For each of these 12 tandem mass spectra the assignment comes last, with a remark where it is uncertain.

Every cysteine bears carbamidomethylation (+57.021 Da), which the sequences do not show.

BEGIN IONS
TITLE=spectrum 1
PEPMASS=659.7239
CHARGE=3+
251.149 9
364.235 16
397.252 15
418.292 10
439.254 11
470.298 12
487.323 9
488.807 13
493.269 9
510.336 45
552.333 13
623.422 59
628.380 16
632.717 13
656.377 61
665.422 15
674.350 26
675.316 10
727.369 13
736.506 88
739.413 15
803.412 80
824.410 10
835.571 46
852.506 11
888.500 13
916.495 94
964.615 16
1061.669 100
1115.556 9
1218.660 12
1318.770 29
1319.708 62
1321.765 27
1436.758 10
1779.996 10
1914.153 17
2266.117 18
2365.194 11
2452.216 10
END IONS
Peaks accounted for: 251.149 = int. IH, 364.235 = int. IIH, 397.252 = y3, 418.292 = y7++, 439.254 = int. LPEV, 470.298 = b4, 510.336 = y4, 623.422 = y5, 628.380 = a5, 656.377 = b5, 665.422 = int. PEVLII, 736.506 = y6, 739.413 = b6-CH4SO, 803.412 = b6, 835.571 = y7, 888.500 = a7, 916.495 = b7, 964.615 = y8, 1061.669 = y9
Best candidate: KLDLWM[+15.9949]LPEVLIIHLK (99%)

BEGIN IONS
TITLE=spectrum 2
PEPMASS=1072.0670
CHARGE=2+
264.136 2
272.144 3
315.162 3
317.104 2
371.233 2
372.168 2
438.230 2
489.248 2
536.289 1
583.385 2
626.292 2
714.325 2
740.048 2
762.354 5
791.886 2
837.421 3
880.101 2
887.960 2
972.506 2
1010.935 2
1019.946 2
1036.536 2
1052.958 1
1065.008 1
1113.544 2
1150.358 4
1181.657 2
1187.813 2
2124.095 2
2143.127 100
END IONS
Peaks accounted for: 371.233 = b4, 583.385 = b6, 762.354 = y6, 837.421 = y14++, 1113.544 = y9, 2143.127 = prec
Best candidate: LSGLVLNAYVTHLHAEYSR (90%)

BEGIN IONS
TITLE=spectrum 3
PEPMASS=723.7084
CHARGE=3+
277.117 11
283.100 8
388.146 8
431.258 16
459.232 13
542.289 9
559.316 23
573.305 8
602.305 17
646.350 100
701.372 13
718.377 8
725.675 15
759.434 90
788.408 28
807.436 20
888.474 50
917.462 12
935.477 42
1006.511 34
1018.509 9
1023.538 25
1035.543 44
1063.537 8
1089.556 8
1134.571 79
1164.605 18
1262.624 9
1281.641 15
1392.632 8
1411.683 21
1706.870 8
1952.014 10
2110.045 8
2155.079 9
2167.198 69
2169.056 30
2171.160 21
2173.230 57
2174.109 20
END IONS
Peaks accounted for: 277.117 = int. FE, 431.258 = y4, 459.232 = b8-H2O++, 542.289 = y5-NH3, 559.316 = y5, 573.305 = y10-H2O++, 602.305 = b5, 646.350 = y6, 701.372 = b6, 759.434 = y7, 788.408 = b7, 888.474 = y8, 917.462 = b8-H2O, 935.477 = b8, 1006.511 = b9, 1018.509 = y9-NH3, 1035.543 = y9, 1134.571 = b10, 1281.641 = b11
Best candidate: FAFVHVSFAQFELSQGNLK (99%)

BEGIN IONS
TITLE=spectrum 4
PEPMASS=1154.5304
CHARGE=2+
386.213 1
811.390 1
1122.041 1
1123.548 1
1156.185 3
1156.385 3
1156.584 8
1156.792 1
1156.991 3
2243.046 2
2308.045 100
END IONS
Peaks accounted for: 386.213 = y3, 2308.045 = prec
Best candidate: DNTCVVEFQFM[+15.9949]LPTSHPNR (60%)

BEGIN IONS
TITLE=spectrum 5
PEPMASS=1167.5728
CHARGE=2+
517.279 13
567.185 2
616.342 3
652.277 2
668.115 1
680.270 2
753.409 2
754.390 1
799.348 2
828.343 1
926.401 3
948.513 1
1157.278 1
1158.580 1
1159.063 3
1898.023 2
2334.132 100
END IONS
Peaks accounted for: 517.279 = y4, 567.185 = b4, 616.342 = y5, 652.277 = a5, 680.270 = b5, 753.409 = y6, 926.401 = b7, 948.513 = y15++, 1158.580 = prec-H2O++, 1159.063 = prec-NH3++, 2334.132 = prec
Best candidate: CYDQLFVQWDLLHVPCLK (90%)

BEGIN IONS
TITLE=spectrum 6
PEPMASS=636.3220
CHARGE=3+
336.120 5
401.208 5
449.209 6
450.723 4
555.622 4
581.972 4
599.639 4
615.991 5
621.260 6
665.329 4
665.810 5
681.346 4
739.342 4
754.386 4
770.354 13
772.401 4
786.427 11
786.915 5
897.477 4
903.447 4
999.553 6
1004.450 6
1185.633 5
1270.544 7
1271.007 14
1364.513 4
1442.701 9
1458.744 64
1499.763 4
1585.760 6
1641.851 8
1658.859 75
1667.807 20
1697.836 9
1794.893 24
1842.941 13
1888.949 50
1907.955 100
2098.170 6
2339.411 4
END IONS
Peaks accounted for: 336.120 = b3, 449.209 = b4, 786.427 = y13++, 903.447 = y15++, 999.553 = y9, 1185.633 = y10, 1458.744 = y12, 1641.851 = y14-NH3, 1658.859 = y14
Best candidate: TM[+15.9949]SLWSWVNRPGELSK (90%)

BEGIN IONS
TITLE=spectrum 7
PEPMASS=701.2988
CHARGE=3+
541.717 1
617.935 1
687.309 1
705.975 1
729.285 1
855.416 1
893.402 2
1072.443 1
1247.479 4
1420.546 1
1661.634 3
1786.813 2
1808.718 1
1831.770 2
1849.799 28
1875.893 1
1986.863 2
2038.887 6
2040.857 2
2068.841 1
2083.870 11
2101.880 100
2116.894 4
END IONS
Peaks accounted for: 541.717 = b9-H2O++, 687.309 = y10++, 729.285 = b6, 855.416 = y6, 1247.479 = b10, 1661.634 = b13, 1808.718 = b14, 1849.799 = y14, 1986.863 = y15, 2101.880 = prec
Best candidate: DHPESYHSFM[+15.9949]WNNFFK (90%)

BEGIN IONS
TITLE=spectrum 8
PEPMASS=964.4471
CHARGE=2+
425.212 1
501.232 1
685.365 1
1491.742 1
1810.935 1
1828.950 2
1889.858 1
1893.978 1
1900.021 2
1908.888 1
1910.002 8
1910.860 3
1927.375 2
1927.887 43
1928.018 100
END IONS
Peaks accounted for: 1491.742 = y12, 1927.887 = prec
Best candidate: CFEPHLYVYIESQDK (60%)

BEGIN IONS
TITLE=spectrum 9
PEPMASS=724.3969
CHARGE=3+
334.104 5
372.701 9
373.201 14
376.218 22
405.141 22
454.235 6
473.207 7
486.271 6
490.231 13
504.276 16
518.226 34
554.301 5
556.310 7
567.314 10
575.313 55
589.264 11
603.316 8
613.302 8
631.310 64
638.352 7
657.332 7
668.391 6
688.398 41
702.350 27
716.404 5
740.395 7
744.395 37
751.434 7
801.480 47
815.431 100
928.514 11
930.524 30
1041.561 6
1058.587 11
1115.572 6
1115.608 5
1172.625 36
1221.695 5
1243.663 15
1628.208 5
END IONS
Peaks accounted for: 334.104 = b3, 376.218 = y3, 405.141 = b4, 486.271 = y4-H2O, 490.231 = a5, 504.276 = y4, 518.226 = b5, 567.314 = b6-CH4SO, 575.313 = y5, 603.316 = a6, 613.302 = b6-H2O, 631.310 = b6, 688.398 = y6, 716.404 = a7, 744.395 = b7, 751.434 = b8-CH4SO, 801.480 = y7, 815.431 = b8, 928.514 = b9, 930.524 = y8, 1041.561 = y9-NH3, 1058.587 = y9, 1115.608 = y10, 1172.625 = y11, 1243.663 = y12
Best candidate: M[+15.9949]ADAIILAIAGGQELLAQTQK (99%)

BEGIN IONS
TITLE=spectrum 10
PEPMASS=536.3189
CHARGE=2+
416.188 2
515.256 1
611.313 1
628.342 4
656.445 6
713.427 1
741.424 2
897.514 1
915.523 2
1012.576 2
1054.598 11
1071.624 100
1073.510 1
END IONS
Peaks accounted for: 416.188 = b4, 515.256 = b5, 611.313 = b6-NH3, 628.342 = b6, 656.445 = y6, 713.427 = a7, 741.424 = b7, 897.514 = b9, 915.523 = y9, 1071.624 = prec
Best candidate: RGSDVIIVGR (99%)

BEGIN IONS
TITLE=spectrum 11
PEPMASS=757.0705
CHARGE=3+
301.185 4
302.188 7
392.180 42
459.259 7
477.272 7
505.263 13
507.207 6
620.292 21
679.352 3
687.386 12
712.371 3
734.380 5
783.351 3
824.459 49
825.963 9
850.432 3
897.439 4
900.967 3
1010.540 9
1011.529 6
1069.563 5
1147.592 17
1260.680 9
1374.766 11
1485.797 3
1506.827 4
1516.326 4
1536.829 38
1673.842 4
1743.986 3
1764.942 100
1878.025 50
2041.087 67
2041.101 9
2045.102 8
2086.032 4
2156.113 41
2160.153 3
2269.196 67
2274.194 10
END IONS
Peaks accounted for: 301.185 = y3, 392.180 = b3, 477.272 = a4, 505.263 = b4, 507.207 = int. DYLD, 620.292 = b5, 687.386 = y12++, 824.459 = y8, 1010.540 = y9, 1069.563 = y18-H2O++, 1147.592 = y10, 1260.680 = y11, 1536.829 = y13, 1764.942 = y15, 1878.025 = y16, 2041.087 = y17, 2156.113 = y18, 2269.196 = prec
Best candidate: LDYLDLYLIHWPQGLQPGK (99%)

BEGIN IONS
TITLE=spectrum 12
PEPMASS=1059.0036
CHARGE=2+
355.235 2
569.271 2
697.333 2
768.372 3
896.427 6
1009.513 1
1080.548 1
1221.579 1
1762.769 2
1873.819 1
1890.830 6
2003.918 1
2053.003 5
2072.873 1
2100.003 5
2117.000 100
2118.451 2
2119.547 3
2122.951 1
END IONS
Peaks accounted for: 355.235 = b3, 569.271 = y4, 697.333 = y5, 768.372 = y6, 896.427 = y7, 1009.513 = y8, 1080.548 = y9, 1221.579 = b11, 1762.769 = y15, 1873.819 = y16-NH3, 1890.830 = y16, 2003.918 = y17, 2117.000 = prec
Best candidate: LLQGFSEDM[+15.9949]AIQAQQM[+15.9949]FK (99%)

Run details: Organism(s): Mus musculus. The digestion used trypsin. Analysis was carried out on timsTOF Pro. These are deconvoluted peaks, so an ion of higher charge, the precursor included, can appear at its 1+ m/z.